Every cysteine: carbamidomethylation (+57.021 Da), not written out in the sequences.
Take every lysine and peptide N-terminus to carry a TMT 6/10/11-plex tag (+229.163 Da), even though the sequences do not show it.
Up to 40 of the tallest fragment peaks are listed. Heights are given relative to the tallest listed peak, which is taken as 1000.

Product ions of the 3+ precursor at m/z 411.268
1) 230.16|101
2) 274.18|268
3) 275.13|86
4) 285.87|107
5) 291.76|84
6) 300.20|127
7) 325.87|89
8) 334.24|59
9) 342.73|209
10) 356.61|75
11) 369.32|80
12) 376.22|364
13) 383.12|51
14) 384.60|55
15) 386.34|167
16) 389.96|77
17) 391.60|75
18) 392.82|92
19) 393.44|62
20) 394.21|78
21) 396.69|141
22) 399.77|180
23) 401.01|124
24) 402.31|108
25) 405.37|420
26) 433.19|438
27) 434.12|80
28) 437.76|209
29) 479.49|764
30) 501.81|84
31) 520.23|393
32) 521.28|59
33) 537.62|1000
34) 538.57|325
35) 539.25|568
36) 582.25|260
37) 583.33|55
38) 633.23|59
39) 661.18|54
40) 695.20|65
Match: RVNISGK
Match probability: 0.99
Alternative assignments: none found
Modifications: only the fixed ones
Calculated mass: 1230.7814 Da
Share of listed intensity explained: 32%
Cleavages seen: 5 of 6
From protein: Biotin--protein ligase (Hlcs, Q920N2)
Protein's organism: Mus musculus
Neutral mass: 1230.782 Da
Assigned peaks:
* 433.19 = y2
* 405.37 = precursor-H2O^3+
* 520.23 = y3
* 376.22 = y1
* 582.25 = b3-NH3
* 386.34 = b1
* 300.20 = b3^2+
* 434.12 = y2 M+1
* 356.61 = b4^2+
* 633.23 = y4
* 521.28 = y3 M+1
* 583.33 = b3-NH3 M+1

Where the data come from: Sample source (organism): Mus musculus. Cleavage enzyme: trypsin. Method used for fragmentation: CID. Low-resolution MS/MS; allow 0.5 m/z on fragment masses.